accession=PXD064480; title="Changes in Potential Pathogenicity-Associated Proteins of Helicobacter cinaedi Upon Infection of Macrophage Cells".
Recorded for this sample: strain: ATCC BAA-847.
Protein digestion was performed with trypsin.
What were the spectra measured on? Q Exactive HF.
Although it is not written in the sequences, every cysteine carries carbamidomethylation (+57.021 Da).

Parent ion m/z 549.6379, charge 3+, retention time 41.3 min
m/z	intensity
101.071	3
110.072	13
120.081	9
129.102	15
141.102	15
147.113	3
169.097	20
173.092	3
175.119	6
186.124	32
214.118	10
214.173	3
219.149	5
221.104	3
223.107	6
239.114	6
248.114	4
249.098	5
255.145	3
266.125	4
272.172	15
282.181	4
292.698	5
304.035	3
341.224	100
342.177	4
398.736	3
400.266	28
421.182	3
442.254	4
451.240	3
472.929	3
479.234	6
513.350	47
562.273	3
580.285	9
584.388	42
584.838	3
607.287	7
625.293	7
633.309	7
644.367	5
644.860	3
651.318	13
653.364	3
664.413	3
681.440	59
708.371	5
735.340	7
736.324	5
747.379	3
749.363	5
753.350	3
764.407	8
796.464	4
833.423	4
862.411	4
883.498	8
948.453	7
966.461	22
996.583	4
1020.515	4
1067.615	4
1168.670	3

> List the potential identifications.
NVQHTALSDPAIKPR 99%

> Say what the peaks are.
mz,ion
101.071,immonium Q
110.072,immonium H
141.102,internal PA-CO
169.097,internal PA
173.092,internal TA
175.119,y1
186.124,a2
214.118,b2
221.104,internal HT-H2O
239.114,internal HT
255.145,y2-NH3
266.125,internal QH
272.172,y2
282.181,internal PAI
292.698,y5++
341.224,y6++
342.177,b3
398.736,y7++
400.266,y3
442.254,y8++
451.240,a4
479.234,b4
513.350,y4
562.273,b5-H2O
580.285,b5
584.388,y5
584.838,y11++
633.309,b6-H2O
644.367,y12-H2O++
644.860,y12-NH3++
651.318,b6
653.364,y12++
664.413,y6-NH3
681.440,y6
747.379,b7-NH3
764.407,b7
796.464,y7
833.423,b8-H2O
883.498,y8
948.453,b9-H2O
966.461,b9
996.583,y9
1067.615,y10
1168.670,y11

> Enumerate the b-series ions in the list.
b2, b3, b4, b5, b6, b7 and b9.